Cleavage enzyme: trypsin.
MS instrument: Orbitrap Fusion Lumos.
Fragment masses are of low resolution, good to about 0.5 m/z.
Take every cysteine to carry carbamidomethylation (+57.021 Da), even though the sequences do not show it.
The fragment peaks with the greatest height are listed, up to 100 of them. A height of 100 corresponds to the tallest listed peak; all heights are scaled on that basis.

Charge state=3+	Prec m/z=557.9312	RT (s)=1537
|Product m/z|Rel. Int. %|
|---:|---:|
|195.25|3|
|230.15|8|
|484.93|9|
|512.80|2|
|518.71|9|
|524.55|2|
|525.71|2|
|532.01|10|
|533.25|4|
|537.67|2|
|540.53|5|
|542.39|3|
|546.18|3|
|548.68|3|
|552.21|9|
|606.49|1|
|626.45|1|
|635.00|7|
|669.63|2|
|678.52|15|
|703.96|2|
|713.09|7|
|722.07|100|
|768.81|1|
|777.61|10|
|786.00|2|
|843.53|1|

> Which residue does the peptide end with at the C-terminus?
Arginine, written R.

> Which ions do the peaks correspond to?
484.93 -> y8 2+; 542.39 -> y9 2+ +D; 635.00 -> y11 2+ +GQ; 678.52 -> y12 2+ +S; 722.07 -> y13 2+ +S; 786.00 -> y14 2+ +Q; 230.15 -> b2 +TQ; 518.71 -> y14-NH3 3+ or y14-H2O 3+; 552.21 -> parent-H2O 3+

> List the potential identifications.
  TQSSGQDGRSHEQVR (confident)

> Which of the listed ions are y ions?
y8, y9, y11, y12, y13 and y14.

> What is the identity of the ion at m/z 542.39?
That's y9 2+ at m/z 542.39, in other words the last 9 residues (DGRSHEQVR), charge 2+.

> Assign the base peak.
It is y13 2+ at m/z 722.07: the last 13 residues (SSGQDGRSHEQVR), charge 2+.